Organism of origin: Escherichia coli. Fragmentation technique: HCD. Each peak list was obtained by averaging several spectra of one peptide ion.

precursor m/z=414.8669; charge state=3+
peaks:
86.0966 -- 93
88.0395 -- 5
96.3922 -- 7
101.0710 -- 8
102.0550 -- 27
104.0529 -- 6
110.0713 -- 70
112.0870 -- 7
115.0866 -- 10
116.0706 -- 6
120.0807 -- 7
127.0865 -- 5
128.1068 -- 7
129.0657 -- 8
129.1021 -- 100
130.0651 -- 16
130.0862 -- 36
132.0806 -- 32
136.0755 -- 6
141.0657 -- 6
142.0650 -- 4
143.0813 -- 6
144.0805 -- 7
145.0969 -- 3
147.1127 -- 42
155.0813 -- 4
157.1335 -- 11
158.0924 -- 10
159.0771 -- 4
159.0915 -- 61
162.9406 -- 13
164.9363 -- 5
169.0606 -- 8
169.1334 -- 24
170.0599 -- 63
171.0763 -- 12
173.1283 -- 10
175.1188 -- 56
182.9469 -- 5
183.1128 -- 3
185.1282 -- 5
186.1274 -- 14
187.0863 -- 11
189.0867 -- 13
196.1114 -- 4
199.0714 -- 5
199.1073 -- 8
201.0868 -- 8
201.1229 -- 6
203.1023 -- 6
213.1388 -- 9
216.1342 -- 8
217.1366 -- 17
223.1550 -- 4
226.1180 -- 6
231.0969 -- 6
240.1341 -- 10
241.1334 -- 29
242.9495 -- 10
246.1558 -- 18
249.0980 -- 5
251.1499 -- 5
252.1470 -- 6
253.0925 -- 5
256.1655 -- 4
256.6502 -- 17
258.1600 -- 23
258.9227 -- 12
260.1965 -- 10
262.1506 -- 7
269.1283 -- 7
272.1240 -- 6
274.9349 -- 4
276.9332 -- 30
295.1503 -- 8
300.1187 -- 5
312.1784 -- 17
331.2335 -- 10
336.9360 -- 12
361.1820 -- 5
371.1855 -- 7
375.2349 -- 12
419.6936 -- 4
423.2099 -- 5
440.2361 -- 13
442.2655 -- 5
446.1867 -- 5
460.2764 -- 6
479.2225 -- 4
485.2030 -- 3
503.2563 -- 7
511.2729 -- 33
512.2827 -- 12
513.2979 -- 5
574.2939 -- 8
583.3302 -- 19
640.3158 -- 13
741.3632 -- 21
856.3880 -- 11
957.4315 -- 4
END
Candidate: WVTDTEAQHR, probability 99%
PTMs: none
Chemical formula: C53H79N17O18
Theoretical neutral mass: 1241.5789 Da
Matched intensity: 30%
Cleavages seen: 8 of 9
Order taken from the database: W1-V2
Fragment assignments: imm. H (110.0713); imm. W (159.0915); y1 (175.1188); y4 (511.2729); imm. E (102.0550); a2 (258.1600); y6 (741.3632); y2 (312.1784); y3 (440.2361); y5 (640.3158); y4 isotope (512.2827); y7 (856.3880); y1-NH3 (158.0924); imm. Q (101.0710); y2-NH3 (295.1503); y6++ (371.1855); imm. R-NH3 (112.0870); y3-NH3 (423.2099); imm. D (88.0395); y8 (957.4315); y8++ (479.2225); y7-H2O++ (419.6936)